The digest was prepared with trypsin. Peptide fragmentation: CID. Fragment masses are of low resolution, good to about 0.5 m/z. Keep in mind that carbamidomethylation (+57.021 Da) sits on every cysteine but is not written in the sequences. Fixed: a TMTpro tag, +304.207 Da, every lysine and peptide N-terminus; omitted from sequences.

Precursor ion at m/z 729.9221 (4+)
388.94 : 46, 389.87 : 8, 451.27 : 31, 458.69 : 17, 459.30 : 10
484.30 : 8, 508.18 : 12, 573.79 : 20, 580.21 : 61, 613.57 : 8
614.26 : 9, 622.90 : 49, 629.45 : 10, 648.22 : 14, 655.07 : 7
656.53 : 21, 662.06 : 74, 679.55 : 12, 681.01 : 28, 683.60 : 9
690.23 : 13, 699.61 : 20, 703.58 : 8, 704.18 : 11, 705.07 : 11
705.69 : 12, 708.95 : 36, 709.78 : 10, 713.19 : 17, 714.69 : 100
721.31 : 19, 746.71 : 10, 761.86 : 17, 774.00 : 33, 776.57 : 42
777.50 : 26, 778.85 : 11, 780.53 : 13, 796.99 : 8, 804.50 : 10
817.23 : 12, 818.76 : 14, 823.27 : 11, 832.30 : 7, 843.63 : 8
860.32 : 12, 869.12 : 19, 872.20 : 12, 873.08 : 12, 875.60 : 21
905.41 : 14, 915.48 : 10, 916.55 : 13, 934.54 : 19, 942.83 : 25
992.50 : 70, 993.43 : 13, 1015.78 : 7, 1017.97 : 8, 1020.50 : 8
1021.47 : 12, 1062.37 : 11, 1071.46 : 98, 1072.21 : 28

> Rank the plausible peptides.
AAVGEEKDINTFVGTPVEK
Estimated probability: 0.99

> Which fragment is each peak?
388.94 y4++, 451.27 y1, 580.21 y2, 679.55 y3, 705.07 b8++, 776.57 y4, 777.50 y4 iso1, 869.12 b11++, 916.55 y6-H2O, 934.54 y6, 942.83 b12++, 992.50 b13++, 1015.78 y7-H2O, 1020.50 b14++, 1071.46 b15++

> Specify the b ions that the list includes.
b8, b11, b12, b13, b14 and b15.